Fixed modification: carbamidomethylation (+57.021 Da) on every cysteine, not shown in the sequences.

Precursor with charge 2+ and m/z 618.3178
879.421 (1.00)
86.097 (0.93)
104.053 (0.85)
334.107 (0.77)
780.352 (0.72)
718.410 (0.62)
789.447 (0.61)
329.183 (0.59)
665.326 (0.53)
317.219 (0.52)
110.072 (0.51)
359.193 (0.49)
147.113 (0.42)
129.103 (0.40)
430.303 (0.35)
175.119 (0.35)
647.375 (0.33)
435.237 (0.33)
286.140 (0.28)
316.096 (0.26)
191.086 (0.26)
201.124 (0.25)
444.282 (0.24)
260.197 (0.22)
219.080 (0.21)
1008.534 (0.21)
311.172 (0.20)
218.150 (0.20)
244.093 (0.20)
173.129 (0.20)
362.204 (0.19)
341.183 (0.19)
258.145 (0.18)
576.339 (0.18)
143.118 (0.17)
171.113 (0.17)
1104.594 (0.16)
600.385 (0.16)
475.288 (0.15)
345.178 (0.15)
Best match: MSDLAAATLQSK [confident, 99%]
PTMs: none | Calculated mass: 1234.6227 Da | Share of listed intensity explained: 49% | Bonds covered: 10 of 11 | Protein's organism: Streptomyces rimosus | Measured neutral mass: 1234.621 Da | Order not fixed by the main ion series: Q10-S11
Interpreted peaks:
- L/I immonium, 86.097
- M immonium, 104.053
- y1-H2O, 129.103
- y1, 147.113
- a2, 191.086
- b2, 219.080
- internal-LQS-H2O, 311.172
- b3-H2O, 316.096
- internal-LQS, 329.183
- b3, 334.107
- y3-NH3, 345.178
- y3, 362.204
- y4, 475.288
- y5, 576.339
- y6, 647.375
- y7, 718.410
- y8, 789.447
- y11, 1104.594

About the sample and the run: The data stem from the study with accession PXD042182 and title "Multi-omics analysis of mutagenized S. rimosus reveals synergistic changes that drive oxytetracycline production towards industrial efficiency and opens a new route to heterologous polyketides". Material from Streptomyces rimosus subsp. rimosus was analysed. The sample: material: cells. The protease used was trypsin. Analysis was carried out on Q Exactive HF. Fragments with a clear isotope pattern were recalculated as singly charged ions.